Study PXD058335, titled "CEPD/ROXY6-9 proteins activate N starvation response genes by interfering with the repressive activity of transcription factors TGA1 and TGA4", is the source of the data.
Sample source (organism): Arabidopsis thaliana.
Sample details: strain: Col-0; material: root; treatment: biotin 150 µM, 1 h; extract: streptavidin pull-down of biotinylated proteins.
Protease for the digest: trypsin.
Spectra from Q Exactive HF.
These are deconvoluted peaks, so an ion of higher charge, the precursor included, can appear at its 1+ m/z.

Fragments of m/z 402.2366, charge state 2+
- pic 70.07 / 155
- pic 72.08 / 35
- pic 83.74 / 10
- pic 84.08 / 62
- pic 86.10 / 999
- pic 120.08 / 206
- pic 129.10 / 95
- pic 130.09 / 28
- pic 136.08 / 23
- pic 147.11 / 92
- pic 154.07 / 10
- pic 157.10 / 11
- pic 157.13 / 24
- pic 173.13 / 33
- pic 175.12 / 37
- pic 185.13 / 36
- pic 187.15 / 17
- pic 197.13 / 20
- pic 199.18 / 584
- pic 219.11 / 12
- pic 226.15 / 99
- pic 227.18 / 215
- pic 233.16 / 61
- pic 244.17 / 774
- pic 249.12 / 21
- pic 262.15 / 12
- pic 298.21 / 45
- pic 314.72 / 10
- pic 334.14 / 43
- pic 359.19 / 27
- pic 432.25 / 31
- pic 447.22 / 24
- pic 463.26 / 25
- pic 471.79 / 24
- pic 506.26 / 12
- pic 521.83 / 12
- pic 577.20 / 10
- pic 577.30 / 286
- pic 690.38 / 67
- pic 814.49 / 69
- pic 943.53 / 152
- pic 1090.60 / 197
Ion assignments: {"L/I immonium": 86.10, "y2": 244.17, "a2": 199.18, "y5": 577.30, "b2": 227.18, "F immonium": 120.08, "P immonium": 70.07, "y2-H2O": 226.15, "y1-H2O": 129.10, "y1": 147.11, "y6": 690.38, "K-NH3 immonium": 84.08, "b3": 298.21, "int. AFD": 334.14, "int. LA": 185.13, "y1-NH3": 130.09, "y3": 359.19, "int. LA-CO": 157.13, "int. LAFD": 447.22, "y4": 506.26, "int. AF": 219.11}
Top candidate: LLAFDPK (0.50); else LIAFDPK (0.50)
These differ only by I and L, which have the same mass.
Observed mass: 802.459 Da